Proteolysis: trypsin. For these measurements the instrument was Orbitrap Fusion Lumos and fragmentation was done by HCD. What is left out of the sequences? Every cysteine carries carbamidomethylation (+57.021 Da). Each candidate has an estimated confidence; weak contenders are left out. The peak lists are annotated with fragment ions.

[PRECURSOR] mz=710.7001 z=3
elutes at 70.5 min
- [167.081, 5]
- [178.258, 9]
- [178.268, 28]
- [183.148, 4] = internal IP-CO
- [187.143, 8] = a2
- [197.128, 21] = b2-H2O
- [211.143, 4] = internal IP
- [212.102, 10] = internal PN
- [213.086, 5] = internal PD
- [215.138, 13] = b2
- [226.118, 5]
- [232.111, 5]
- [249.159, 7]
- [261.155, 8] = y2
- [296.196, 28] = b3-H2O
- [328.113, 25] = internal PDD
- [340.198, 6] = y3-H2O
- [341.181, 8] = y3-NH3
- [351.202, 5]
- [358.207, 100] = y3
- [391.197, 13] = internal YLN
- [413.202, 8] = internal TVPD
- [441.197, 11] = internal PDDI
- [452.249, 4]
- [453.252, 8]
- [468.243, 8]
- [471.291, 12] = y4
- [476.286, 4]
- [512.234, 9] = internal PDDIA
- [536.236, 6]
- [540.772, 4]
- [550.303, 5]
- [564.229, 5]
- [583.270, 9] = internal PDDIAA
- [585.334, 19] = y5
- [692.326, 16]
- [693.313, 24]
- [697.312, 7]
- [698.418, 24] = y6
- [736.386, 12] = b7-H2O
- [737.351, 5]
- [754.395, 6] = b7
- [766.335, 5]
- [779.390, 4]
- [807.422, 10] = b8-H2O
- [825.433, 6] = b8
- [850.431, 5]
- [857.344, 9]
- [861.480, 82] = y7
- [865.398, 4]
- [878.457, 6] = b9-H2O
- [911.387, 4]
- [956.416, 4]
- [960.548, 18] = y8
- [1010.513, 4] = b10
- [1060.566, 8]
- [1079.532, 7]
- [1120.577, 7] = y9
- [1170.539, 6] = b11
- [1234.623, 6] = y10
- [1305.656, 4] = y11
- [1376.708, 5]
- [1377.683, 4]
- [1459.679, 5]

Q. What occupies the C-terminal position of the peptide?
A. Residue: lysine (K).

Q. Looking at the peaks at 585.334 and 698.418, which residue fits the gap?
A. Observed 113.084, residue mass 113.084, matched to leucine or isoleucine (L/I).

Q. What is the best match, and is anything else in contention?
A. LTVPDDIAANCVYLNIPNK
Chance of being right: 99%

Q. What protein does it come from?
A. Uncharacterized protein (A0A2I3LYP1, Papio anubis), residues 212 to 230; number of other genes with the same peptide: 1.

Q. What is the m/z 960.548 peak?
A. What appears at m/z 960.548 is y8, namely the last 8 residues (VYLNIPNK), charge 1+.

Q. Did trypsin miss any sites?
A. Missed sites: 0.

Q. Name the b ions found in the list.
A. b2, b7, b8, b10 and b11.